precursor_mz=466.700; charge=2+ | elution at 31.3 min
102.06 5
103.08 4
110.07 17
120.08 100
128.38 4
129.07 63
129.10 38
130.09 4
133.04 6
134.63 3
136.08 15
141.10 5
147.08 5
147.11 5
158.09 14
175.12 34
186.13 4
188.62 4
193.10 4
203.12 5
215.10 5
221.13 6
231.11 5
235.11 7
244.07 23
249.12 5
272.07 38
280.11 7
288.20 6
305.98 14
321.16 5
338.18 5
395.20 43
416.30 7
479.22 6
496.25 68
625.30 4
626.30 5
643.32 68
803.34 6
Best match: EC(cam)FTGYR
Match confidence: 0.99
Competing matches: none in contention
Mods: carbamidomethylation on C2; Calculated mass: 931.3858 Da; Explained intensity: 64%; Backbone bonds with an ion: 6 of 6; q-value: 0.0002; Source protein: Trimethyllysine dioxygenase, mitochondrial (TMLHE, Q9NVH6); Species: Homo sapiens; Residues the ladder does not order: none
Annotation: 102.06 is a1+; 120.08 is immonium F; 133.04 is immonium C(cam); 136.08 is immonium Y; 158.09 is y1-NH3+; 175.12 is y1+; 221.13 is int(FT-CO); 231.11 is int(FT-H2O); 249.12 is int(FT); 272.07 is b2-H2O+; 321.16 is y2-NH3+; 338.18 is y2+; 395.20 is y3+; 479.22 is y4-NH3+; 496.25 is y4+; 625.30 is y5-H2O+; 643.32 is y5+; 803.34 is y6+

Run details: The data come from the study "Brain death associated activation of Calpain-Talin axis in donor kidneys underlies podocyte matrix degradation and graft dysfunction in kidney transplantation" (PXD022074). This sample is of Homo sapiens origin. Sample details: run type: fraction series; material: kidney cortex biopsy, pooled; fraction: gel slice 15. Peptides were produced with trypsin as the protease. MS used: Q Exactive HF.